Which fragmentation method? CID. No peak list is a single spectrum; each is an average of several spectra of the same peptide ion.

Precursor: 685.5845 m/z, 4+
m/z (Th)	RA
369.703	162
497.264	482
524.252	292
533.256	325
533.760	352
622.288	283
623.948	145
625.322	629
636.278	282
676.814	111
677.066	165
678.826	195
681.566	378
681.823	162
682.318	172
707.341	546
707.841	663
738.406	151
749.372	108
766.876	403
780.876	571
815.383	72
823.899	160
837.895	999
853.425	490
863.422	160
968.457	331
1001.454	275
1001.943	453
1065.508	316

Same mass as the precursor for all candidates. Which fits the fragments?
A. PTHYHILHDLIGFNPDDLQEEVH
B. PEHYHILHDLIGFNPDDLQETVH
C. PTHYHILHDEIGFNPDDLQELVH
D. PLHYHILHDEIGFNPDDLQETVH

C

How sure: firm, 99%
Fragment assignments: 837.895 = b14++, 707.841 = b12++ 13C, 625.322 = y5, 780.876 = b13++, 707.341 = b12++, 853.425 = y7, 497.264 = y4, 1001.943 = b17++ 13C, 533.760 = y9++ 13C, 968.457 = y8, 533.256 = y9++, 1065.508 = y9, 524.252 = y9-H2O++, 622.288 = b10++, 636.278 = b5, 1001.454 = b17++, 678.826 = b11++, 369.703 = y6++, 738.406 = y6, 749.372 = b6